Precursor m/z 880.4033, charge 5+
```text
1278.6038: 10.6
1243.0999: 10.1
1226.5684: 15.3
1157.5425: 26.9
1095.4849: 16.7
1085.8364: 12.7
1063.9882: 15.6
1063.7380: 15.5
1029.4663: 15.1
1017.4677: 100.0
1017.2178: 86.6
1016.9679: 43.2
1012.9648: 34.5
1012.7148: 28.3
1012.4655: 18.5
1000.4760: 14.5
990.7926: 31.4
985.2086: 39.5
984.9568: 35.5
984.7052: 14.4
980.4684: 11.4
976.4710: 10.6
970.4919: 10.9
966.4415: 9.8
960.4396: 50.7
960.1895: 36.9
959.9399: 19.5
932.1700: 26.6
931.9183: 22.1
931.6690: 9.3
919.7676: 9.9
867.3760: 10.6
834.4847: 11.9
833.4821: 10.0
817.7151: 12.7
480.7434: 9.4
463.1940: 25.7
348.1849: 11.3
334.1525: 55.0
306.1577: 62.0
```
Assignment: FWEVISDEHGIDPTGTYHGDSDLQLDRINVYYNEASGGK
Chance of being right: 60%
Competing matches: another sequence or form (confidence 40%)
Observed mass: 4396.980 Da
Ions assigned:
```text
1278.6038: 10.6 (?)
1243.0999: 10.1 (?)
1226.5684: 15.3 (?)
1157.5425: 26.9 (y21++)
1095.4849: 16.7 (?)
1085.8364: 12.7 (y30+++)
1063.9882: 15.6 (?)
1063.7380: 15.5 (?)
1029.4663: 15.1 (?)
1017.4677: 100.0 (?)
1017.2178: 86.6 (?)
1016.9679: 43.2 (?)
1012.9648: 34.5 (?)
1012.7148: 28.3 (?)
1012.4655: 18.5 (?)
1000.4760: 14.5 (?)
990.7926: 31.4 (y27+++)
985.2086: 39.5 (?)
984.9568: 35.5 (?)
984.7052: 14.4 (?)
980.4684: 11.4 (?)
976.4710: 10.6 (?)
970.4919: 10.9 (y17++)
966.4415: 9.8 (?)
960.4396: 50.7 (?)
960.1895: 36.9 (?)
959.9399: 19.5 (?)
932.1700: 26.6 (?)
931.9183: 22.1 (?)
931.6690: 9.3 (?)
919.7676: 9.9 (?)
867.3760: 10.6 (?)
834.4847: 11.9 (?)
833.4821: 10.0 (?)
817.7151: 12.7 (y22+++)
480.7434: 9.4 (?)
463.1940: 25.7 (b3)
348.1849: 11.3 (y4)
334.1525: 55.0 (b2)
306.1577: 62.0 (a2)
```

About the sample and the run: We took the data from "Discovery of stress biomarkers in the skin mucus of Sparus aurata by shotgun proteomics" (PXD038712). This one is from Sparus aurata. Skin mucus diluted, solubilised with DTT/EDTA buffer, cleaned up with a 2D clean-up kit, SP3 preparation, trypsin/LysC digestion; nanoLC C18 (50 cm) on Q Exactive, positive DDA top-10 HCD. Conditions of this sample: material: skin mucus; treatment: hypoxia. Digestion enzyme: trypsin. Data acquired on Q Exactive.